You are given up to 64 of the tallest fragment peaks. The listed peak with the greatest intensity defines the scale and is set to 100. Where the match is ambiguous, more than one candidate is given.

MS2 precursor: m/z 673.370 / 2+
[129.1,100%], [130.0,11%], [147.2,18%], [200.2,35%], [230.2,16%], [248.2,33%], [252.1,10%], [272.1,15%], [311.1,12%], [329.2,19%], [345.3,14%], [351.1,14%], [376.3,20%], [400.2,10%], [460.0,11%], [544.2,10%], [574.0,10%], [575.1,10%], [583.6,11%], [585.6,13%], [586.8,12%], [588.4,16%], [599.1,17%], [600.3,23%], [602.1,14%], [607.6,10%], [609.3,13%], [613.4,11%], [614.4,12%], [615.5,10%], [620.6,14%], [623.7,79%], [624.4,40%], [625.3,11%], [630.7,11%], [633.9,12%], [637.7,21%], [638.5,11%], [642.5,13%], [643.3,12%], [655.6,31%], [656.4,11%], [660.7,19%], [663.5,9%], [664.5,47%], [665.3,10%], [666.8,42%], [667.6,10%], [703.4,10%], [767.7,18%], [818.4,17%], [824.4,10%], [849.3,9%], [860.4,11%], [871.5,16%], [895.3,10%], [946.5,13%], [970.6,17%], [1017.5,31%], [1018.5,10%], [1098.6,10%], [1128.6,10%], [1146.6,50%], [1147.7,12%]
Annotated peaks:
147.2	y1+ +K
248.2	y2+ +T
376.3	y3+ +K
588.4	y5+ +LV
703.4	y6+ +D
818.4	y7+ +D
946.5	y8+ +Q
1017.5	y9+ +A
1146.6	y10+ +E
574.0	y10++
200.2	b2+ +AK
329.2	b3+ +E
400.2	b4+ +A
871.5	b8+
970.6	b9+ +V
1098.6	b10+ +K
129.1	y1-H2O+
230.2	y2-H2O+
1128.6	y10-H2O+
664.5	precursor-H2O++
1018.5	y9+ M+1
1147.7	y10+ M+1
First choice: AKEAQDDLVKTK
Confidence: very high
Chemical formula: C57H100N16O21
Calculated monoisotopic mass: 1344.7249 Da
Backbone bonds with an ion: 10 of 11
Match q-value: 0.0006
Observed mass: 1344.725 Da

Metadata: Sample origin: Sus scrofa domesticus. The study asks which proteins in seminal plasma extracellular vesicles relate to sperm motility in boars. Eight Duroc boars were split into high and low sperm motility groups (four each), and vesicle proteomes were compared by label-free LC-MS/MS alongside whole-transcriptome sequencing. Sample conditions: strain: Duroc; material: seminal plasma extracellular vesicles; method: nano-LC C18, Orbitrap Fusion Lumos, positive mode, data-dependent acquisition. enzyme=trypsin. Peptide fragmentation: HCD. Low-resolution MS/MS; allow 0.5 m/z on fragment masses.